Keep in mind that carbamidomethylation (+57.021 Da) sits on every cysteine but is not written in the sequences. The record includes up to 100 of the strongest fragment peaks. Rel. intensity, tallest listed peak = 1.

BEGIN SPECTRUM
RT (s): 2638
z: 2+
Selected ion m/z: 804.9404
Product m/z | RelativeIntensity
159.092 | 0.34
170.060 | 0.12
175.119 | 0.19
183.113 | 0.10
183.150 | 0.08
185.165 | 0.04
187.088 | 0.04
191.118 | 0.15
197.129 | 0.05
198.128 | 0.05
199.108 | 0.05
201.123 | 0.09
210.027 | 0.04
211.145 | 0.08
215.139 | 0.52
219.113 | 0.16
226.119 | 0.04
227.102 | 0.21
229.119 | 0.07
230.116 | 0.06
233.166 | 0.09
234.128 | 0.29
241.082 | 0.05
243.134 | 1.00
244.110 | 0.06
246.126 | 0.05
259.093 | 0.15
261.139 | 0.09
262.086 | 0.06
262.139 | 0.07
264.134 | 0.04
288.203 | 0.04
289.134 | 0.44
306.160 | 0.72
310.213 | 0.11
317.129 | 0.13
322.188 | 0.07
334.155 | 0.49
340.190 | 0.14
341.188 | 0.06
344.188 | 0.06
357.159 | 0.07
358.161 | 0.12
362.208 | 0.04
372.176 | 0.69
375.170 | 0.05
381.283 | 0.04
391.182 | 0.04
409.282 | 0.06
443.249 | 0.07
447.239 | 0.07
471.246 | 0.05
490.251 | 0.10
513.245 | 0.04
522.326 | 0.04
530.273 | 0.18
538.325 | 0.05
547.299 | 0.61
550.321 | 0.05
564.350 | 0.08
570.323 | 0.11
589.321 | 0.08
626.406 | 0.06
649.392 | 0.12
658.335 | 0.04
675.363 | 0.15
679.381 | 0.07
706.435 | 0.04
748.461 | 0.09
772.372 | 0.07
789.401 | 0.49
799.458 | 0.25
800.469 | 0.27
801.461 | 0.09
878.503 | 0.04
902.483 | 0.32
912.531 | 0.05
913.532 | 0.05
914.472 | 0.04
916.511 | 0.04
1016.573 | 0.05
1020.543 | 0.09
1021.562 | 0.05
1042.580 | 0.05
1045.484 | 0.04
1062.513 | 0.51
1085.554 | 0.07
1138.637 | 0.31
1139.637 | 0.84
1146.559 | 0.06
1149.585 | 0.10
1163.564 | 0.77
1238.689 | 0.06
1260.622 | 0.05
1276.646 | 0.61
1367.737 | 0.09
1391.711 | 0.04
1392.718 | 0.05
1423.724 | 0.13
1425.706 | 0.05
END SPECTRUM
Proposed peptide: IEEVPELPLVVEDK [99%]
Share of listed intensity explained: 25%
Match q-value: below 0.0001
Protein match: Large ribosomal subunit protein uL4 (RPL4, P36578)
Taxon: Homo sapiens
Residues the ladder does not order: I1-E2, P5-E6, P8-L9, D13-K14
Marked peaks:
a2: 215.139
b2: 243.134
y2: 262.139
internal PLV: 310.213
internal EEV: 358.161
b3: 372.176
y3: 391.182
internal PLVV: 409.282
a4: 443.249
b4: 471.246
y4: 490.251
internal PLVVE: 538.325
internal PELPL: 550.321
y5: 589.321
internal PELPLV: 649.392
y12-NH3++: 675.363
y7: 799.458
y8: 912.531
y8 isotope: 913.532
y10: 1138.637

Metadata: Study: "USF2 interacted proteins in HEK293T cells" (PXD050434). Sample origin: Homo sapiens. Sample conditions: strain: HEK293T; material: cells; genotype: overexpression of GFP-USF2; treatment: GFP-Trap pull-down (bait GFP-USF2); extract: GFP-Trap eluate. Cleavage enzyme: trypsin. Measured on Orbitrap Exploris 240 (HCD).